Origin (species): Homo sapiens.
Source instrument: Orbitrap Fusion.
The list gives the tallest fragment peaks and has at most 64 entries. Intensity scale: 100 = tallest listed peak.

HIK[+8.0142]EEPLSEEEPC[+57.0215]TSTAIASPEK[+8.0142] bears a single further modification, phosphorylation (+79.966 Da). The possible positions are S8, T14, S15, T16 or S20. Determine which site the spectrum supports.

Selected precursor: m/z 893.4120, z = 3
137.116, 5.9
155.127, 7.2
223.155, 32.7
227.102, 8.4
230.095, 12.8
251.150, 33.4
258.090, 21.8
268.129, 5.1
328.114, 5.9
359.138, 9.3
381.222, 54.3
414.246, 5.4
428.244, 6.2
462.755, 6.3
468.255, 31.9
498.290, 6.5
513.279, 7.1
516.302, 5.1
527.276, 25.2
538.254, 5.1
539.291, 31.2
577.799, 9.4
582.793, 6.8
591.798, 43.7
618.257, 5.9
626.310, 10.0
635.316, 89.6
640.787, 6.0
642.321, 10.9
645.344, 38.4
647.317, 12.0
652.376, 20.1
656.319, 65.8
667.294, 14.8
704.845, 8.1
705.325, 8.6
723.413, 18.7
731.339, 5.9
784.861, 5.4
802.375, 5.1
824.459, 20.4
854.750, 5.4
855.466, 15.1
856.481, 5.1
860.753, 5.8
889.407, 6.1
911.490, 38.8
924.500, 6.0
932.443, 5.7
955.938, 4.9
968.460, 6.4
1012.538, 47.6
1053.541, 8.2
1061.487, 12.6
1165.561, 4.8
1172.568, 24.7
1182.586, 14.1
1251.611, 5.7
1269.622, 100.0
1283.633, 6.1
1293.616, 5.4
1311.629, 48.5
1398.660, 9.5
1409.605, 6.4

Position of the modification: S8. Written out: HIK[+8.0142]EEPLS[+79.9663]EEEPC[+57.0215]TSTAIASPEK[+8.0142]. Localization to S8 is in line with y12(2+) at 635.316, y10 at 1012.538 and y12 at 1269.622; localization to T14 is not. Supporting ion data: y12(2+) at 635.316, y10 at 1012.538 and y12 at 1269.622. Fit: S8, not S15. y12(2+) at 635.316, y10 at 1012.538 and y12 at 1269.622 will fit S8 but will not fit T16.

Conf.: near certain
Marked peaks: 137.116 = y1-H2O, 155.127 = y1, 223.155 = a2, 227.102 = int EP, 230.095 = int PC[+57.0215]-CO, 251.150 = b2, 258.090 = int PC[+57.0215], 359.138 = int PC[+57.0215]T, 381.222 = y3, 428.244 = b7(2+), 462.755 = b8-H3PO4(2+), 468.255 = y4, 498.290 = b4-H2O, 516.302 = b4, 527.276 = b9-H3PO4(2+), 539.291 = y5, 591.798 = b10-H3PO4(2+), 618.257 = int PC[+57.0215]TSTA, 626.310 = y12-H2O(2+), 635.316 = y12(2+), 640.787 = b10(2+), 645.344 = b5, 652.376 = y6, 656.319 = b11-H3PO4(2+), 704.845 = b12-H3PO4(2+), 723.413 = y7, 784.861 = b13-H3PO4(2+), 824.459 = y8, 860.753 = parent-H3PO4(3+), 911.490 = y9, 924.500 = b8-H3PO4, 968.460 = y18-H3PO4(2+), 1012.538 = y10, 1053.541 = b9-H3PO4, 1165.561 = y21-H3PO4(2+), 1172.568 = y11, 1182.586 = b10-H3PO4, 1251.611 = y12-H2O, 1269.622 = y12, 1311.629 = b11-H3PO4, 1398.660 = y13, 1409.605 = b11